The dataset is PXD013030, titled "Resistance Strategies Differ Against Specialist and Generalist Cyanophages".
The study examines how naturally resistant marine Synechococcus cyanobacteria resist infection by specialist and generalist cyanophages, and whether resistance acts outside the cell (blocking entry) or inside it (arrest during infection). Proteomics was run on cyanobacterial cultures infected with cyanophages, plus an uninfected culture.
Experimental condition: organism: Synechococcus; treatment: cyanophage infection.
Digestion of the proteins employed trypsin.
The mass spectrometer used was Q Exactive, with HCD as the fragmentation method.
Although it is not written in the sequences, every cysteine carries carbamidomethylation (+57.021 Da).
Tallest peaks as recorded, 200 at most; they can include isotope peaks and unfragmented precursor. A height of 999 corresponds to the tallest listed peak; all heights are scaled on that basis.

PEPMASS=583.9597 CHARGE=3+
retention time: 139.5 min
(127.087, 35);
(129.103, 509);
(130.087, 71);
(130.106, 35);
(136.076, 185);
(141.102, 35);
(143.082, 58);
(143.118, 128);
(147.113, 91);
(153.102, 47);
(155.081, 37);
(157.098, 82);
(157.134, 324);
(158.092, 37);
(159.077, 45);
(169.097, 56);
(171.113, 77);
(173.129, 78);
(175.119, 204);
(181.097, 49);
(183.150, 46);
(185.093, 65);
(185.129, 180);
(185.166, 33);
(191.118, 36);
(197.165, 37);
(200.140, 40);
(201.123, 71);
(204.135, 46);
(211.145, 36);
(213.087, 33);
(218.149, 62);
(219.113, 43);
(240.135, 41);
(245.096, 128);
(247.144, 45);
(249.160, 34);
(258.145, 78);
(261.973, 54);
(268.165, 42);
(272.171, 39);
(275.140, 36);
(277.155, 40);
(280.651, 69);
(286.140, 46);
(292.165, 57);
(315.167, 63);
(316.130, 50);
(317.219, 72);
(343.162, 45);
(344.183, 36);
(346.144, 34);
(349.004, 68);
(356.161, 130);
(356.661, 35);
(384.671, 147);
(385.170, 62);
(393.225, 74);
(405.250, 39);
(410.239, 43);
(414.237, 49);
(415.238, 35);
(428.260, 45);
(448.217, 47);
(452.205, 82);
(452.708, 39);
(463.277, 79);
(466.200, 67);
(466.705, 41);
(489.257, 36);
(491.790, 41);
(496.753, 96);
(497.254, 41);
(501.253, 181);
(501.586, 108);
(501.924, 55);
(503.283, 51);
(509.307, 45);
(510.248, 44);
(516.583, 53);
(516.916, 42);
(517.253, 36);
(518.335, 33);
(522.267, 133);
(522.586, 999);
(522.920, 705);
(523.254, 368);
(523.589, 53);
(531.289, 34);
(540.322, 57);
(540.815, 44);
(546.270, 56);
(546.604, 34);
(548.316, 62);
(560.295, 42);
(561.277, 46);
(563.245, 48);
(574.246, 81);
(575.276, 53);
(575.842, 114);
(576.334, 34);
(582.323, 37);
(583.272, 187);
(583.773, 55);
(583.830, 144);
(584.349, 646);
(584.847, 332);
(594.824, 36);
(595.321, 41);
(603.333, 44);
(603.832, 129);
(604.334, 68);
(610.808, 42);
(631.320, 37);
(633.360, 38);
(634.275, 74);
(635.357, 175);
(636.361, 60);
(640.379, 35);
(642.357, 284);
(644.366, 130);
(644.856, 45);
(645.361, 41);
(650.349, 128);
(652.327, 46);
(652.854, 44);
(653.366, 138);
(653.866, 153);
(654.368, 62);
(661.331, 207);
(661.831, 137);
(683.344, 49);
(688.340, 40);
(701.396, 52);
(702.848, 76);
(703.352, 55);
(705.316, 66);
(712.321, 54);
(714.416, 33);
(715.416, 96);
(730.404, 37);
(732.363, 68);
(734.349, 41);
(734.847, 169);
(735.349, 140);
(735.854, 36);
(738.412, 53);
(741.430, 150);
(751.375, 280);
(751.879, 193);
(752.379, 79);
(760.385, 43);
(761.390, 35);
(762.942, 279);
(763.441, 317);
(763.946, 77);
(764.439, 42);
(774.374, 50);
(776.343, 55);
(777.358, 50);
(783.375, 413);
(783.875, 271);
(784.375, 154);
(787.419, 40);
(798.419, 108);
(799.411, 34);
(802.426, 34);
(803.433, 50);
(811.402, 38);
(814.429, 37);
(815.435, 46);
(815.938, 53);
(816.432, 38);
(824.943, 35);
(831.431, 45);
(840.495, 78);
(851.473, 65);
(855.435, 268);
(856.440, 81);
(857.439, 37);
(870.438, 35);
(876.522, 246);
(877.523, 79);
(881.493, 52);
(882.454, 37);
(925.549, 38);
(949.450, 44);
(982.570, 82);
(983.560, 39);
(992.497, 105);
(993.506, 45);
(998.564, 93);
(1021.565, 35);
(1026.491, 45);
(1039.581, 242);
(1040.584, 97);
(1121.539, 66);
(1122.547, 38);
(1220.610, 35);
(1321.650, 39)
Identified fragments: 175.119 -> y1 +R; 393.225 -> y3 +FA; 522.267 -> y4 +E; 635.357 -> y5 +L; 798.419 -> y6 +Y; 855.435 -> y7 +G; 992.497 -> y8 +H; 496.753 -> y8++; 1121.539 -> y9 +E; 561.277 -> y9++; 1220.610 -> y10 +V; 610.808 -> y10++; 1321.650 -> y11 +T; 661.331 -> y11++; 734.847 -> y12++ +M[Oxidation]; 783.375 -> y13++ +P; 522.586 -> y13+++; 185.129 -> b2 +LA; 448.217 -> b8++; 158.092 -> y1-NH3; 652.327 -> y11-H2O++; 702.848 -> y12-CH4SO++; 751.375 -> y13-CH4SO++; 774.374 -> y13-H2O++; 157.134 -> a2; 346.144 -> PM[Oxidation]T internal; 136.076 -> imm. Y; 497.254 -> y8++ M+1; 522.920 -> y13+++ M+1; 523.254 -> y13+++ M+2; 523.589 -> y13+++ M+3; 636.361 -> y5 M+1; 661.831 -> y11++ M+1; 703.352 -> y12-CH4SO++ M+1; 735.349 -> y12++ M+1; 735.854 -> y12++ M+2; 751.879 -> y13-CH4SO++ M+1; 752.379 -> y13-CH4SO++ M+2; 783.875 -> y13++ M+1; 784.375 -> y13++ M+2; 856.440 -> y7 M+1; 857.439 -> y7 M+2; 993.506 -> y8 M+1; 1122.547 -> y9 M+1
Putative IDs:
1) LAPM[Oxidation]TVEHGYLEFAR (prob. 98%)
Chemical formula: C79H120N20O23S | Theoretical neutral mass: 1748.8556 Da | Precursor error: +1.0 ppm | Intensity explained: 37% | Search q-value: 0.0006 | Observed mass: 1748.857 Da